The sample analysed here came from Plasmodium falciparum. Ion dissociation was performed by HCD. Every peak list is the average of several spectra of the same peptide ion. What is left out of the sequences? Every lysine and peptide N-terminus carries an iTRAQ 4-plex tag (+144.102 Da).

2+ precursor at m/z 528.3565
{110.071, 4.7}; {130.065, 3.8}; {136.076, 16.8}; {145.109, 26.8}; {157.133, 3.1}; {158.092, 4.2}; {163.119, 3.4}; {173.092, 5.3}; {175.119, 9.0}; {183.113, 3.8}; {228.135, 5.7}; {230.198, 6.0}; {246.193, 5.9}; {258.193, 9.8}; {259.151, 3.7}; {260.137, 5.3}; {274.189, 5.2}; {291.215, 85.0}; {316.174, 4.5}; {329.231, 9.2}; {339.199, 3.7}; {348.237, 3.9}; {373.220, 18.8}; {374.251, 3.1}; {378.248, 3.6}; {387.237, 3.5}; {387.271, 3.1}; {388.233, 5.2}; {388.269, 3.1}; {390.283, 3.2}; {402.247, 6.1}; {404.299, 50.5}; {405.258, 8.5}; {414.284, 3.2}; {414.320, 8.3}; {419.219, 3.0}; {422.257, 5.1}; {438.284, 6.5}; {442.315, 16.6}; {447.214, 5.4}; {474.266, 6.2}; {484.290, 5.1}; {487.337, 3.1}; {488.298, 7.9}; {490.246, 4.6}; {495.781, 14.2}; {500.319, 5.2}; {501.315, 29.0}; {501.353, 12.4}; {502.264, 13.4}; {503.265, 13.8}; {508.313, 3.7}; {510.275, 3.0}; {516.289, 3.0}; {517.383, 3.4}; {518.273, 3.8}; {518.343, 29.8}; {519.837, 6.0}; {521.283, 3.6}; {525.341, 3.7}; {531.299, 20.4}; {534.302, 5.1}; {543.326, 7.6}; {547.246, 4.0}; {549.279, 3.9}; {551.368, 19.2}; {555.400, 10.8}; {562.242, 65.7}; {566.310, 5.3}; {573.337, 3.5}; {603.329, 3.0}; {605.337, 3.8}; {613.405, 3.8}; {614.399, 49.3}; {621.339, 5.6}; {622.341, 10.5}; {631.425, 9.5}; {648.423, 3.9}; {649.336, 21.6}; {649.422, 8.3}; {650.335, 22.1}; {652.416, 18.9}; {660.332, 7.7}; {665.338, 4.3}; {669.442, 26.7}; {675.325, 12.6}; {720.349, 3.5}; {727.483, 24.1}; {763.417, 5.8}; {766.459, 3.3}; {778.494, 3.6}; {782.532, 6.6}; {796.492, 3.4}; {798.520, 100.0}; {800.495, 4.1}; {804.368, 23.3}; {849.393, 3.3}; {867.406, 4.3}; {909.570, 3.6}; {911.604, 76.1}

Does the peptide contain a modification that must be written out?
No.

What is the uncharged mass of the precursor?
The neutral mass is 1054.698 Da, from (m/z − 1.00728) × 2.

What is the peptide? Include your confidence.
IAILNIVR
Est. probability: 99%
Alternatives: -

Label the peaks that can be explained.
175.119 y1, 274.189 y2, 387.271 y3, 501.315 y4, 614.399 y5, 727.483 y6, 798.520 y7, 258.193 b1, 329.231 b2, 442.315 b3, 555.400 b4, 669.442 b5, 782.532 b6, 158.092 y1-NH3, 484.290 y4-NH3, 652.416 b5-NH3, 230.198 a1, 414.320 a3, 145.109 tag ion

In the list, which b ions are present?
b1, b2, b3, b4, b5 and b6.

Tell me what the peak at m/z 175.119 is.
Assignment for m/z 175.119: y1, i.e. the last residue (R), charge 1+.

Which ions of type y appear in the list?
y1, y2, y3, y4, y5, y6 and y7.